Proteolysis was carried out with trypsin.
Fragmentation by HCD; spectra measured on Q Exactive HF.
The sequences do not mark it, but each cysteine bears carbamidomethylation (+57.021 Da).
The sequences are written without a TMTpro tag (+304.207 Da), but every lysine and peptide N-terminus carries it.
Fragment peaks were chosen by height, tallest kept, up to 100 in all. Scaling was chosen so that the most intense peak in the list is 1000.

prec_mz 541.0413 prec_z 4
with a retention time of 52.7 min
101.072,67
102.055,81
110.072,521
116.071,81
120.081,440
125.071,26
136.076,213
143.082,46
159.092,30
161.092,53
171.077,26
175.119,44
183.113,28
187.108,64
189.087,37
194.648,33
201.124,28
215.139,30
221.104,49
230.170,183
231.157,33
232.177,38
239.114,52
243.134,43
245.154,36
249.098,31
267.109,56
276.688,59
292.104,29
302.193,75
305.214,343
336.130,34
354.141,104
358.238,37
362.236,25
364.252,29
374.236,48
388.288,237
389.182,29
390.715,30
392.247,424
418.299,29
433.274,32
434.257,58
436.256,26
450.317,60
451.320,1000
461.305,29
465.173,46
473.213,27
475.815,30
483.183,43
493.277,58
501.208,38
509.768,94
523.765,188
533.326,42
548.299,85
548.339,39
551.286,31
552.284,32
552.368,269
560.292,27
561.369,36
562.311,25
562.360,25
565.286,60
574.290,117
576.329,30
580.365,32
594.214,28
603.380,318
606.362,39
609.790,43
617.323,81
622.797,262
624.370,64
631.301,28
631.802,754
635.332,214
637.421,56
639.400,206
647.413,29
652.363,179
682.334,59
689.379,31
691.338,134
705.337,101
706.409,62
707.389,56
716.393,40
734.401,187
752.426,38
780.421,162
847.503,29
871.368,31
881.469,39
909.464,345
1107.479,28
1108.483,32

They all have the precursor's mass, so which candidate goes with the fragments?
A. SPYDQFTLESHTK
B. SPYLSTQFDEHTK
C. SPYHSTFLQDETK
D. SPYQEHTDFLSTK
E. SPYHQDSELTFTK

Best fit: D

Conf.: 0.99
Interpreted peaks: y1 (451.320) | b8^2+ (631.802) | immonium H (110.072) | immonium F (120.081) | b1 (392.247) | b5 (909.464) | intact tag (305.214) | y2 (552.368) | b8-18^2+ (622.797) | immonium Y (136.076) | y3 (639.400) | b6^2+ (523.765) | b3 (652.363) | b4 (780.421) | b7^2+ (574.290) | int(HTD) (354.141) | b9^2+ (705.337) | immonium E (102.055) | immonium Q (101.072) | a3 (624.370) | b7-18^2+ (565.286) | y2^2+ (276.688) | int(EH) (267.109) | int(ST-28) (161.092) | int(HT) (239.114) | int(HT-18) (221.104) | int(EHTD) (483.183) | a5 (881.469) | a4 (752.426) | int(HTDF) (501.208) | int(ST) (189.087) | int(HTD-18) (336.130) | int(EH-18) (249.098) | a1 (364.252) | a2 (461.305) | int(PYQ) (389.182) | int(LS) (201.124) | int(LS-18) (183.113) | int(ST-18) (171.077)